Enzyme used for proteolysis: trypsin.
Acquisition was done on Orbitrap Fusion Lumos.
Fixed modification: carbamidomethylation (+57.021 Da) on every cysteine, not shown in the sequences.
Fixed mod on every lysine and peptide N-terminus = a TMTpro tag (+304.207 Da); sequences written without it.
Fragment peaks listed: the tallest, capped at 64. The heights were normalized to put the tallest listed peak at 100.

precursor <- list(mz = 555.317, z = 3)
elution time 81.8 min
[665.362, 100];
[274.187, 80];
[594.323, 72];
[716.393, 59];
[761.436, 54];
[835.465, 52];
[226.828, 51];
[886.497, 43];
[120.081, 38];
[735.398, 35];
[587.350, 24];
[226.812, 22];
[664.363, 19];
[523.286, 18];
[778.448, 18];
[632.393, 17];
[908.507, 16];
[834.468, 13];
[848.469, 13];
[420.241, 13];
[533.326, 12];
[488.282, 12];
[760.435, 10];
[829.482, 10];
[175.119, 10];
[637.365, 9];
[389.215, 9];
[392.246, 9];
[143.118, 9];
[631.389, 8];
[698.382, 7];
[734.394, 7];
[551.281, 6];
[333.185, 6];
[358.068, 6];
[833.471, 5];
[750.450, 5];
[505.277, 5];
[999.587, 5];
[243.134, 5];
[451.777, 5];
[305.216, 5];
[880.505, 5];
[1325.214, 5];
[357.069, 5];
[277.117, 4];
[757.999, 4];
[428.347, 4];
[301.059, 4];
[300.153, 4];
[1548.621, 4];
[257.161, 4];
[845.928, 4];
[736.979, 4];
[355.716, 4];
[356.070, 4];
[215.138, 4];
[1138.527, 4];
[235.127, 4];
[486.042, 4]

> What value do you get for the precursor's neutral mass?
Mass (neutral) 1662.929 Da, computed as (m/z − 1.00728) × 3.

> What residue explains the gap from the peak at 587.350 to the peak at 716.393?
The two peaks differ by 129.043; this matches glutamate (E), residue mass 129.043.

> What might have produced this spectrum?
SMAALGIEVVDVR (confidence 0.99)

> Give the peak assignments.
y1: 175.119
int(IE-CO): 215.138
int(IE): 243.134
y2-NH3: 257.161
y2: 274.187
int(GIE): 300.153
tag ion: 305.216
y3: 389.215
b1: 392.246
y4: 488.282
b2-H2O: 505.277
b2: 523.286
y5: 587.350
b3: 594.323
a4: 637.365
b4: 665.362
y6-H2O: 698.382
y6: 716.393
a5: 750.450
b5-H2O: 760.435
b5: 778.448
y7: 829.482
b6: 835.465
y8: 886.497
y9: 999.587

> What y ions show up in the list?
y1, y2, y3, y4, y5, y6, y7, y8 and y9.

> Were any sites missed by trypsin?
No, none.

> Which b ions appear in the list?
b1, b2, b3, b4, b5 and b6.

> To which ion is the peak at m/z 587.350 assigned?
That's y5 at m/z 587.350, in other words the last 5 residues (VVDVR), charge 1+.